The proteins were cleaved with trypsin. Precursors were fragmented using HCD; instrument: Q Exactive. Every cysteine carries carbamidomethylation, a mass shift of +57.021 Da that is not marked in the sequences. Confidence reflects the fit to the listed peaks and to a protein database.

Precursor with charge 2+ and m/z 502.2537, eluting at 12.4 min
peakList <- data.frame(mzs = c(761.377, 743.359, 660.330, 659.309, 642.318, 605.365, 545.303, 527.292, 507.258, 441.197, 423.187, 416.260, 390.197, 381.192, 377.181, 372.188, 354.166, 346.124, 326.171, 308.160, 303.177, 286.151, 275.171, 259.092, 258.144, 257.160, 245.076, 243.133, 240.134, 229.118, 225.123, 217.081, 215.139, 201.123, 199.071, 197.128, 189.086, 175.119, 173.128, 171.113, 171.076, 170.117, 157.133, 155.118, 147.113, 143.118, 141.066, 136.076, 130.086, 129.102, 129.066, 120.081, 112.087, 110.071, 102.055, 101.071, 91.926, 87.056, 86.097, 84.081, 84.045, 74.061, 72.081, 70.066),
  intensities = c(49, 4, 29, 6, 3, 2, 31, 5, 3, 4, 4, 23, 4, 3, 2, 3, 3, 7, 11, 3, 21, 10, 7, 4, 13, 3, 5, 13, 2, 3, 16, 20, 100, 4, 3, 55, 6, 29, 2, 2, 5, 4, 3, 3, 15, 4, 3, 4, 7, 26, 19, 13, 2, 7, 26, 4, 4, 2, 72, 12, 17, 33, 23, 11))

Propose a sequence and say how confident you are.
EITDEIQR
Assignment confidence: 99%
Could also be: none close

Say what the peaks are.
215.139 (a2) | 86.097 (L/I immonium) | 761.377 (y6) | 74.061 (T immonium) | 545.303 (y4) | 660.330 (y5) | 175.119 (y1) | 102.055 (a1) | 416.260 (y3) | 303.177 (y2) | 217.081 (int. TD) | 84.045 (E-H2O immonium) | 225.123 (b2-H2O) | 243.133 (b2) | 326.171 (b3-H2O) | 286.151 (y2-NH3) | 346.124 (int. TDE) | 189.086 (int. TD-CO) | 527.292 (y4-H2O) | 245.076 (int. DE) | 743.359 (y6-H2O) | 101.071 (Q immonium) | 441.197 (b4-H2O) | 199.071 (int. TD-H2O) | 642.318 (y5-H2O) | 381.192 (y6²⁺) | 372.188 (y6-H2O²⁺) | 112.087 (R-NH3 immonium)

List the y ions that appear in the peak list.
y1, y2, y3, y4, y5 and y6.

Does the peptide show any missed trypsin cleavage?
No missed sites.